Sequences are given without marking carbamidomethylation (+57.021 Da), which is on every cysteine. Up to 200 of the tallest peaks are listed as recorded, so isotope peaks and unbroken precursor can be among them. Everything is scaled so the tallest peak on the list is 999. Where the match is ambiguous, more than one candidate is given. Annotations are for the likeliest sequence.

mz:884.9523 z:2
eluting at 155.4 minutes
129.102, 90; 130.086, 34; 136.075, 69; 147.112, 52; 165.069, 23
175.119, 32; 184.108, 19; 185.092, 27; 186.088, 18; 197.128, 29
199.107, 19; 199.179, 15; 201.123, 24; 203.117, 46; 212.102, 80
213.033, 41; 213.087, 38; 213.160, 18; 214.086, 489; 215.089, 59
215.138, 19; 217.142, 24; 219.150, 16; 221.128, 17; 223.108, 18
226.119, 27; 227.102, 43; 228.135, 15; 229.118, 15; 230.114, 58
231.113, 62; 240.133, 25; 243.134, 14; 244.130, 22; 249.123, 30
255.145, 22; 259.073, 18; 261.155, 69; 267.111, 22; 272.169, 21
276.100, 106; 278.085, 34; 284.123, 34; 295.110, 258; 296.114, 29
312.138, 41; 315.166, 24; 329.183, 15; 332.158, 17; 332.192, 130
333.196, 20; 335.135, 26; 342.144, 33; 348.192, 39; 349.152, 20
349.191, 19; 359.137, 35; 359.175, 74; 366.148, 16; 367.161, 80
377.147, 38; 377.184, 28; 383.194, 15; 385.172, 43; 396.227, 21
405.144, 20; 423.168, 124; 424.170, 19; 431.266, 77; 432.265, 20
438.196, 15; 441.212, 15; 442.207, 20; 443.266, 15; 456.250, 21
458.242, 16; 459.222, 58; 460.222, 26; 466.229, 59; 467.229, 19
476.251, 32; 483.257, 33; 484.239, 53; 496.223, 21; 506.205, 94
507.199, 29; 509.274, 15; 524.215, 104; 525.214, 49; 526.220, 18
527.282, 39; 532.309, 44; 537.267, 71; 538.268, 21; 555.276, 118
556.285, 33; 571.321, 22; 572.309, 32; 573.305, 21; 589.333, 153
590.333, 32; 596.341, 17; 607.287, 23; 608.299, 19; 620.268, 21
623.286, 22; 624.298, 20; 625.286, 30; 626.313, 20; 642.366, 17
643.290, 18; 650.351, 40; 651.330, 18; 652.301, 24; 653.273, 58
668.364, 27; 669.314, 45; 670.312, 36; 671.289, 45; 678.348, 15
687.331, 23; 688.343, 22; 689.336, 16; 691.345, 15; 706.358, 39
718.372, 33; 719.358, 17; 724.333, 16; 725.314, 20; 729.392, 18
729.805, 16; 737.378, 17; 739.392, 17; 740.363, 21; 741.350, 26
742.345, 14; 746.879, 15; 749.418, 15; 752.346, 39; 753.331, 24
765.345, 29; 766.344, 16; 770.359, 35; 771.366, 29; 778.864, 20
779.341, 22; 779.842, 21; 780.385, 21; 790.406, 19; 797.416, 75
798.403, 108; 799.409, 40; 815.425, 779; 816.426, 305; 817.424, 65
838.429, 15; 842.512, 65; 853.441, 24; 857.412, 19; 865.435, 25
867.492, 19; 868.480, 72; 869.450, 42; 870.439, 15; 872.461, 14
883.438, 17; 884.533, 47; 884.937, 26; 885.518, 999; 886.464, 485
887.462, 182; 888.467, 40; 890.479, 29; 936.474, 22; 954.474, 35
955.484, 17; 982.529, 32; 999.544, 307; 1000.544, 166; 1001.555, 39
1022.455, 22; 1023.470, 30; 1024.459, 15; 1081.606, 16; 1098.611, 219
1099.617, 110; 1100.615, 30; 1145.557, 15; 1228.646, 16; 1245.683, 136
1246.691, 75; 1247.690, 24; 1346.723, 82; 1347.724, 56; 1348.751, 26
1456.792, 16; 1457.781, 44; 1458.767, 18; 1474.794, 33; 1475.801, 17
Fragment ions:
y1-H2O	129.10
y1-NH3	130.09
y1	147.11
internal-AN	186.09
internal-PE-CO	199.11
internal-TV	201.12
internal-QT-H2O	212.10
internal-VL	213.16
internal-TF-CO	221.13
internal-PE	227.10
internal-QT	230.11
b2-CH4SO	231.11
y2-NH3	244.13
internal-TF	249.12
y2	261.16
a2	267.11
internal-M[+15.9949]Q	276.10
internal-PEG	284.12
b2	295.11
b2 iso1	296.11
y3-NH3	315.17
internal-GTVA	329.18
y3	332.19
y3 iso1	333.20
internal-TFV	348.19
internal-TFV iso1	349.19
internal-M[+15.9949]QT-H2O	359.14
internal-M[+15.9949]QT	377.15
internal-QTF	377.18
internal-PEGT	385.17
b3	423.17
b3 iso1	424.17
y4	431.27
internal-QTFV	476.25
internal-PEGTV	484.24
a4	496.22
b4-H2O	506.21
b4	524.22
b4 iso1	525.21
b4 iso2	526.22
y5	532.31
internal-PEGTVA	555.28
y6-H2O	571.32
y6-NH3	572.31
y6	589.33
y6 iso1	590.33
b5-CH4SO	607.29
a5	643.29
b5-H2O	653.27
b5	671.29
b6-CH4SO	706.36
y7	718.37
y14-NH3++	729.39
b6-H2O	752.35
b6-NH3	753.33
b6	770.36
b6 iso1	771.37
y8-H2O	797.42
y8-NH3	798.40
y8-NH3 iso1	799.41
y8	815.43
y8 iso1	816.43
y8 iso2	817.42
b7-H2O	865.44
b8-CH4SO	890.48
b8-H2O	936.47
b8	954.47
b8 iso1	955.48
y10-NH3	982.53
y10	999.54
y10 iso1	1000.54
y10 iso2	1001.56
y11	1098.61
y11 iso1	1099.62
y11 iso2	1100.62
y12-NH3	1228.65
y12	1245.68
y12 iso1	1246.69
y12 iso2	1247.69
y13	1346.72
y13 iso1	1347.72
y14-H2O	1456.79
y14-NH3	1457.78
y14	1474.79
y14 iso1	1475.80
Sequence: FM[+15.9949]QTFVLAPEGTVANK (confidence 99%)
Mods: oxidation on M2 | Chemical formula: C80H125N19O24S | Calculated mass: 1767.8866 Da | Precursor mass error: +2.0 ppm | Intensity explained: 53% | Backbone bonds with an ion: 13 of 15 | Precursor neutral mass: 1767.890 Da | Residues whose order the peaks leave open: F1-M2, L7-A8

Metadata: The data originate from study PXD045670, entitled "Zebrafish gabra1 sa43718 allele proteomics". The specimen is from Danio rerio. Recorded for this sample: material: whole brain homogenate. The proteins underwent trypsin digestion. Acquisition was done on Q Exactive.